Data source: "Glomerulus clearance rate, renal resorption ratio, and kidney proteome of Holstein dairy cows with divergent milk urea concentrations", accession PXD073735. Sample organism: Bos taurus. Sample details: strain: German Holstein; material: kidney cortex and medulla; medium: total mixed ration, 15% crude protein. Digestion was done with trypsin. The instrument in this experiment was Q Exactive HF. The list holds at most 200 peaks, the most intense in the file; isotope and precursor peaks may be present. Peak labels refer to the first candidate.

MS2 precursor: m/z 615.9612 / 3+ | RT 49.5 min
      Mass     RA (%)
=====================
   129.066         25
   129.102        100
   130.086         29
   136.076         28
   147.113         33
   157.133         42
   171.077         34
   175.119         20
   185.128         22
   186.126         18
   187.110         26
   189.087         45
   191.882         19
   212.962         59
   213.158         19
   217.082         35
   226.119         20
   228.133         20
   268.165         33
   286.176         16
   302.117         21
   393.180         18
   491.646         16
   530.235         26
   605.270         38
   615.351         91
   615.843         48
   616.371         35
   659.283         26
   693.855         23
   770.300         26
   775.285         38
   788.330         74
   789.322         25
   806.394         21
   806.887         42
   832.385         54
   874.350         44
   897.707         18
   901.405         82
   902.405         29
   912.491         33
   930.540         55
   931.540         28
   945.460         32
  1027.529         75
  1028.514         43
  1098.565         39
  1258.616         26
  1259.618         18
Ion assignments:
y1 +K 147.113
y3 +MD 393.180
y4 +H 530.235
y5 +E 659.283
y6 +E 788.330
y7 +L 901.405
y10 +PFI 1258.616
y11^2 +K 693.855
b2 +TD 217.082
b7 832.385
b8 +I 945.460
y1-18 129.102
y1-17 130.086
y6-18 770.300
y13-18^2 806.394
y13-17^2 806.887
a2 189.087
y7 isotope 902.405
y10 isotope 1259.618
Potential peptides: {"TDQDKPFILEEHMDK": "99%"}
PTMs: none
Theoretical neutral mass: 1844.8615 Da
Precursor mass error: +0.2 ppm
Matched intensity: 41%
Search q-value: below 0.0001
From protein: 3-hydroxyisobutyryl-CoA hydrolase, mitochondrial (HIBCH, Q2HJ73)
Species: Bos taurus